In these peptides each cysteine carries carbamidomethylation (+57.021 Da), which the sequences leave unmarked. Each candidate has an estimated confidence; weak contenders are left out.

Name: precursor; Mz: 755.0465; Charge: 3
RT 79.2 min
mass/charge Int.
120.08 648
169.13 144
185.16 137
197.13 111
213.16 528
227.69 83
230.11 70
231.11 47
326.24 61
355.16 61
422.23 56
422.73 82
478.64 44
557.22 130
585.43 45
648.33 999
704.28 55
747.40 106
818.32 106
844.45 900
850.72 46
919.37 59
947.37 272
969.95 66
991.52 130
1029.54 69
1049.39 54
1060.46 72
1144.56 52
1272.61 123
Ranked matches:
1. VLIPTEGGDFNEFPVPEQFK - very likely, 90%
PTMs: none; Elemental formula: C106H155N23O32; Monoisotopic mass: 2262.1208 Da; Precursor error: -1.4 ppm; Share of listed intensity explained: 79%; Bonds covered: 7 of 19; Protein: Adenylyl cyclase-associated protein 1 (CAP1, Q01518); Protein positions: 439-458; Species: Homo sapiens; Order taken from the database: V1-L2, P4-E12, P16-E17, Q18-K20
Assigned peaks: imm F = 120.08, internal-PV-CO = 169.13, a2 = 185.16, internal-PV = 197.13, b2 = 213.16, b3 = 326.24, internal-PEQ = 355.16, y3 = 422.23, y7++ = 422.73, internal-PTEGGD = 557.22, y5 = 648.33, y6 = 747.40, y7 = 844.45, y8 = 991.52, b12 = 1272.61

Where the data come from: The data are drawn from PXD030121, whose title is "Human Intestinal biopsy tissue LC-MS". This sample is of Homo sapiens origin. Biopsy ground in liquid nitrogen, TCA/acetone precipitation, urea solubilisation, reduction/alkylation, trypsin digestion; EASY-nLC 1200 nanoflow LC, Orbitrap Exploris 480, label-free. Conditions of this sample: material: colon biopsy tissue; clinical group: severe ulcerative colitis; treatment: none (no infliximab history). Digestion: trypsin. These are HCD spectra acquired on Orbitrap Exploris 480.